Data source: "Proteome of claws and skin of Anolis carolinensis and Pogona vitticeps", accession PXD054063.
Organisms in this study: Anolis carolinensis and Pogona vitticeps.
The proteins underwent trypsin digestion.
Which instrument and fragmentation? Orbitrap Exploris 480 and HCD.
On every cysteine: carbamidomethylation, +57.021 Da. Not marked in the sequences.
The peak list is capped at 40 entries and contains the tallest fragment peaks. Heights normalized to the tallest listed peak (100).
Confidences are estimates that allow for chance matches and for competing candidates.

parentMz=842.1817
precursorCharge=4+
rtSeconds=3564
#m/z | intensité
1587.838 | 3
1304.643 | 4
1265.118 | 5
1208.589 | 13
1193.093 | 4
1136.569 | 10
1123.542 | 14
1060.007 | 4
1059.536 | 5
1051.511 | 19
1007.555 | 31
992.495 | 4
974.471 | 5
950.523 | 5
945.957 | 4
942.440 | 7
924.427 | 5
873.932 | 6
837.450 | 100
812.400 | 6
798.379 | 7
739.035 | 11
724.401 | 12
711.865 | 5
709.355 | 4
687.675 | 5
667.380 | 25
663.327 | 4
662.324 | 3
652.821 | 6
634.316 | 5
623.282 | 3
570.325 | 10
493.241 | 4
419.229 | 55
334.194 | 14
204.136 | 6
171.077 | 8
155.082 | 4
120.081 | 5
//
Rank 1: GSP[Oxidation]GPPGATGFP[Oxidation]GAAGRVGPP[Oxidation]GPSGNIGLP[Oxidation]GPP[Oxidation]GPVGK
Estimated probability: 20%
Other contenders: GSPGPP[Oxidation]GATGFP[Oxidation]GAAGRVGPP[Oxidation]GPSGNIGLP[Oxidation]GPP[Oxidation]GPVGK 20%
Measured neutral mass: 3364.698 Da
Peaks accounted for (best match):
ion	m/z
imm. F	120.08
GP internal	155.08
P[Oxidation]G internal	171.08
y2	204.14
y7^2	334.19
y9^2	419.23
P[Oxidation]GPPGA internal	493.24
y6	570.33
y7	667.38
y8	724.40
b19^2	812.40
y9	837.45
b11-H2O	924.43
b11	942.44
b22^2	945.96
y11	1007.56
b26^2	1123.54
b28^2	1208.59
b29^2	1265.12